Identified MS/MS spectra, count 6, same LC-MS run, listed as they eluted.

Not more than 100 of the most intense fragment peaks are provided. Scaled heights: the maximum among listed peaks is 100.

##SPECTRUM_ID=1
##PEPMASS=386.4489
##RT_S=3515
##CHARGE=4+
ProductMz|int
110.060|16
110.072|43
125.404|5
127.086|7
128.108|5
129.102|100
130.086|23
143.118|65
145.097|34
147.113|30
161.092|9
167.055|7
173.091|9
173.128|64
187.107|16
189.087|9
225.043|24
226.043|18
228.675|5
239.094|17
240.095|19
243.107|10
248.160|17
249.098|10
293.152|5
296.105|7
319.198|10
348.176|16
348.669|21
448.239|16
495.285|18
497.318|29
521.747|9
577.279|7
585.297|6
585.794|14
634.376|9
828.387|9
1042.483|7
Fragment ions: y1 = 147.11 | y2 = 248.16 | y3 = 319.20 | y4 = 448.24 | y5 = 585.30 | y5 2+ = 293.15 | y7 = 828.39 | y9 = 1042.48 | y9 2+ = 521.75 | y10 2+ = 585.79 | b2 = 173.09 | y1-H2O = 129.10 | y1-NH3 = 130.09 | y6-H2O 2+ = 348.18 | y6-NH3 2+ = 348.67 | y10-NH3 2+ = 577.28 | a2 = 145.10 | imm(H) = 110.07
Call: ATSIKDVDQHEATK
Match probability: 99%
Next best: none
Protein match: Small ribosomal subunit protein eS19 (rps-19, O18650)
Taxon: Caenorhabditis elegans
Residues the ladder does not order: A1-T2, S3-I4, D6-V7, D8-Q9

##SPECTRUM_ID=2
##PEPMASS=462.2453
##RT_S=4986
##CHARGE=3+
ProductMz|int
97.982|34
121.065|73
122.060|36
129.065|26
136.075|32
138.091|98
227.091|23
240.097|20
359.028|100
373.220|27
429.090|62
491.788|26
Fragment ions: y3 = 373.22 | y9 2+ = 491.79 | b2 = 240.10 | imm(Y) = 136.08
Call: (pyro)-QQYGPVDKLPTR
Match probability: 90%
Next best: none
Protein match: Pyruvate carboxylase 1 (pyc-1, O17732)
Taxon: Caenorhabditis elegans
Residues the ladder does not order: Q1-Q2, G4-L9, P10-R12

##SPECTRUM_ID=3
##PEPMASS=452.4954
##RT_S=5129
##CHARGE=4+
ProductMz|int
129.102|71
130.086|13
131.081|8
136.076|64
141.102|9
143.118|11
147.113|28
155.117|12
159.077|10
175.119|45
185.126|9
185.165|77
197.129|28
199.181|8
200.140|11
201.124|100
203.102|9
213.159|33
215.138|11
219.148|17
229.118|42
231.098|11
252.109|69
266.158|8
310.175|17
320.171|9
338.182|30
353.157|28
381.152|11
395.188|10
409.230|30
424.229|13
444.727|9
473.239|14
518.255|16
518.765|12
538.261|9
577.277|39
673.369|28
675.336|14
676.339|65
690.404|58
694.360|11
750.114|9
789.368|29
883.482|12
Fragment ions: y1 = 175.12 | y3 = 409.23 | y5 = 675.34 | y6 = 789.37 | y6 2+ = 395.19 | y7 2+ = 444.73 | y8 2+ = 518.26
Call: KTTGITGLFVNEHPHR
Match probability: 90%
Next best: none
Protein match: Probable NADH dehydrogenase [ubiquinone] 1 alpha subcomplex subunit 5 (ndua-5, Q18359)
Taxon: Caenorhabditis elegans
Residues the ladder does not order: K1-L8, E12-H13, P14-H15

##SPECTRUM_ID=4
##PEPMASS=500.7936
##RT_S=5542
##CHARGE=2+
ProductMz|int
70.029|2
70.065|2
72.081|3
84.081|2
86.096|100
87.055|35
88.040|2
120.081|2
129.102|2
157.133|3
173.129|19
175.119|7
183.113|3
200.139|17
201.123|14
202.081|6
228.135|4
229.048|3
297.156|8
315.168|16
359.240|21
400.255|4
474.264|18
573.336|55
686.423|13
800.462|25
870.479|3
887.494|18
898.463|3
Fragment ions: y1 = 175.12 | y3 = 359.24 | y4 = 474.26 | y5 = 573.34 | y6 = 686.42 | y7 = 800.46 | y8 = 887.49 | b2 = 201.12 | b3 = 315.17 | b2-H2O = 183.11 | b3-H2O = 297.16 | a2 = 173.13 | int(NI-CO) = 200.14 | int(SN) = 202.08 | int(NI) = 228.14 | imm(V) = 72.08 | imm(L/I) = 86.10 | imm(N) = 87.06 | imm(D) = 88.04
Call: LSNIVDLAR
Match probability: 99%
Next best: none
Protein match: Succinate--CoA ligase [ADP-forming] subunit beta, mitochondrial (suca-1, P53588)
Taxon: Caenorhabditis elegans
Residues the ladder does not order: L7-A8

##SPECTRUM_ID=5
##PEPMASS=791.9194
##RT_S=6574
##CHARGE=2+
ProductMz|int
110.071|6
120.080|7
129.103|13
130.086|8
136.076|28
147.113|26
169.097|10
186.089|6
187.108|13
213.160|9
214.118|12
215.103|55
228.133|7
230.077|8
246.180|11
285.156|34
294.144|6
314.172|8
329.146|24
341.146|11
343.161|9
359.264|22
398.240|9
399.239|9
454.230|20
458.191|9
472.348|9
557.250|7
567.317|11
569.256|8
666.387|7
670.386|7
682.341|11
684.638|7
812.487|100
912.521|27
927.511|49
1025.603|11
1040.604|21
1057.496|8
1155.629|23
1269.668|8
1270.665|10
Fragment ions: y1 = 147.11 | y2 = 246.18 | y3 = 359.26 | y4 = 472.35 | y7 = 812.49 | y8 = 927.51 | y9 = 1040.60 | y10 = 1155.63 | y11 = 1269.67 | b2 = 215.10 | b3 = 314.17 | y1-H2O = 129.10 | y1-NH3 = 130.09 | y7-NH3 2+ = 398.24 | a2 = 187.11 | int(IV) = 213.16 | int(VN) = 214.12 | int(ND) = 230.08 | int(DVN) = 329.15 | int(DPQ) = 341.15 | int(NDL) = 343.16 | int(LDPQ) = 454.23 | int(NDLD) = 458.19 | int(PQDII) = 567.32 | y11 iso1 = 1270.67
Call: VDVNDLDPQDIIVK
Match probability: 99%
Next best: none
Protein match: Fatty acid synthase (fasn-1, P91871)
Taxon: Caenorhabditis elegans
Residues the ladder does not order: V1-D2, P8-D10

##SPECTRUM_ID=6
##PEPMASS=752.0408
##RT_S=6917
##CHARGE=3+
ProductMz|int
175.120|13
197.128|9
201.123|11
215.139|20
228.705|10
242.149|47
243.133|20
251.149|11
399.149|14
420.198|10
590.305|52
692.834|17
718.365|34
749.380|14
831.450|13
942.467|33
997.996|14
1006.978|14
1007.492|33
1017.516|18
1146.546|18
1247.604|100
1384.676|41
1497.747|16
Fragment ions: y1 = 175.12 | y3 = 420.20 | y5 = 590.31 | y6 = 718.37 | y7 = 831.45 | y9 = 1017.52 | y10 = 1146.55 | y11 = 1247.60 | y12 = 1384.68 | y12 2+ = 692.83 | y13 = 1497.75 | y13 2+ = 749.38 | y17 2+ = 942.47 | y18 2+ = 1006.98 | b3 = 242.15 | y18-H2O 2+ = 998.00 | int(IE-CO) = 215.14 | int(IE) = 243.13 | int(LH) = 251.15
Call: GAIEESAVLHTEGELQGLNMR
Match probability: 99%
Next best: none
Protein match: Probable isocitrate dehydrogenase [NAD] subunit beta, mitochondrial (idhb-1, Q93353)
Taxon: Caenorhabditis elegans
Residues the ladder does not order: G1-I3, E5-V8, G13-E14, G17-L18, N19-M20

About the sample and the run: This sample is of Caenorhabditis elegans origin. The study asks how C. elegans encodes a learned salt concentration, and seeks neuronal targets of the kinase PKC-1. Neuron-specific proteins were biotinylated by pan-neuronal TurboID and enriched with streptavidin. Total and phosphopeptide profiles were then compared between pkc-1 loss-of-function mutants and worms expressing gain-of-function pkc-1 pan-neuronally, in triplicate. Peptides were produced with trypsin as the protease. Tandem mass spectra were obtained on Q Exactive HF by means of HCD fragmentation.